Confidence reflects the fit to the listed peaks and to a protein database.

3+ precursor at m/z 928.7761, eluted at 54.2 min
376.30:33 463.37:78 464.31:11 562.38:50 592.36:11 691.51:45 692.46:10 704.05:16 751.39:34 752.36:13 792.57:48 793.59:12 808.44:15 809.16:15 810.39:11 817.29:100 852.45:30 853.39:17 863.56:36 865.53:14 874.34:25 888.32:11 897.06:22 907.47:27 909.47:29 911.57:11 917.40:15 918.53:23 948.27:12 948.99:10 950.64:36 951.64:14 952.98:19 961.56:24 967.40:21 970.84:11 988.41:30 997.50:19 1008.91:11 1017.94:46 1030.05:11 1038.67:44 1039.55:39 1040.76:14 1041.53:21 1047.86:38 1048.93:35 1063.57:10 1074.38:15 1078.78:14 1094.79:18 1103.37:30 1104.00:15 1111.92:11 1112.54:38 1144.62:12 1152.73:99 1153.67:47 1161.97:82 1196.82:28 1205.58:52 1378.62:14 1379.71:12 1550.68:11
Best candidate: HEENQLTADNPEGNGDLSATEVSK(tmt)
Estimated confidence: 0.99
Modifications: a TMT 6/10/11-plex tag on K24
Formula: C111[13C]4H183N32[15N]O47
Calculated monoisotopic mass: 2783.3049 Da
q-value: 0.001
From protein: Biorientation of chromosomes in cell division protein 1-like 1 (BOD1L1, Q8NFC6)
Position in protein: 2347-2370
Protein's organism: Homo sapiens
Neutral mass: 2783.306 Da
Matched peaks: 817.29 (y14++), 1152.73 (b22-H2O++ or b10+), 1161.97 (b22++), 463.37 (y2+), 562.38 (y3+), 792.57 (y5+), 1017.94 (y18++), 691.51 (y4+), 1038.67 (b20-H2O++ or b9+), 1047.86 (b20++), 863.56 (y6+), 950.64 (y7+), 751.39 (b6+), 376.30 (y1+), 852.45 (b7+), 874.34 (y15++), 961.56 (b18++), 967.40 (y17++), 853.39 (b7+ iso1), 704.05 (y12++), 1074.38 (y19++), 1378.62 (b12+), 951.64 (y7+ iso1), 752.36 (b6+ iso1), 1379.71 (b12+ iso1), 793.59 (y5+ iso1), 464.31 (y2+ iso1), 1111.92 (b21++), 692.46 (y4+ iso1), 1063.57 (y8+)

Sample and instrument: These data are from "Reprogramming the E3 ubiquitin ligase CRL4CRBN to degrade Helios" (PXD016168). The analysed material came from Homo sapiens. Sample conditions: run type: fraction series; strain: Jurkat; material: cells; health: T-cell acute lymphoblastic leukemia cell line; time: 4 hours; tmt channels: vehicle (DMSO) x3, ALV1 1 µM, ALV2 1 µM; fraction: 19. Digestion enzyme: trypsin. Run on Orbitrap Fusion Lumos, fragmented with CID. Fragment m/z values are accurate only to about 0.5.